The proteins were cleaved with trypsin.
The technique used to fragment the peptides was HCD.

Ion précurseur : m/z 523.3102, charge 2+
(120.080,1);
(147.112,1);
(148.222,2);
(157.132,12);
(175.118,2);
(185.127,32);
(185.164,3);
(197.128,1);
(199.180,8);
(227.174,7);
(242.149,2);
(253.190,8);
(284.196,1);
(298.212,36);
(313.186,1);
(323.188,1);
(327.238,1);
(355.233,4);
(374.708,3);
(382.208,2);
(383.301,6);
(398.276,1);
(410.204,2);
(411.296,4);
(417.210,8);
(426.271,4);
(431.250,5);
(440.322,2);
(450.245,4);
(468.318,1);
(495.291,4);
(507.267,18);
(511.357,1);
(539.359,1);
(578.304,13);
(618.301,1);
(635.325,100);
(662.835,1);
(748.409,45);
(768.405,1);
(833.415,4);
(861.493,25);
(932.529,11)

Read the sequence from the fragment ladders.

The precursor has m/z 523.3102 and charge 2+, which gives a neutral mass of 1044.606 Da.

The y ions, taken from the C-terminus, build up from water plus a proton (19.018):
y1 175.118: +156.100 = R
y? 450.245: +275.127 = perhaps F + Q, or K + M(+15.99) (order unknown)
y? 507.267: +57.022 = G
y? 578.304: +71.037 = A
y? 635.325: +57.021 = G
y? 748.409: +113.084 = L/I
y? 861.493: +113.084 = L/I
y? 932.529: +71.036 = A
Last y -> MH+ (whole peptide): 113.08 = L/I

b series from the N-terminal end, starting value H+ (1.007):
b2 185.127: +184.120 = perhaps A + L/I (order unknown)
b3 298.212: +113.085 = L/I
b4 411.296: +113.084 = L/I
b5 468.318: +57.022 = G
b6 539.359: +71.041 = A

The steps fix LALLGAG<gap 275.127>R, where a mass stands for residues that they leave open. Any L could be I.

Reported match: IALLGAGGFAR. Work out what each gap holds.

275.127: GFA, 275.127 by calculation
Calculated mass 1044.608 Da; observed 1044.606 Da.

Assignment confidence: 99%
Assignments:
y7 635.325
y8 748.409
b3 298.212
b2 185.127
y9 861.493
y5 507.267
y6 578.304
a2 157.132
y10 932.529
int LL-CO 199.180
int LL 227.174
a4 383.301
y9(2+) 431.250
int ALLG 355.233
b4 411.296
y4 450.245
y8(2+) 374.708
y1 175.118
int LGA 242.149
a5 440.322
a6 511.357
Imm-F 120.080
b5 468.318
b6 539.359
int LLG 284.196
y7-NH3 618.301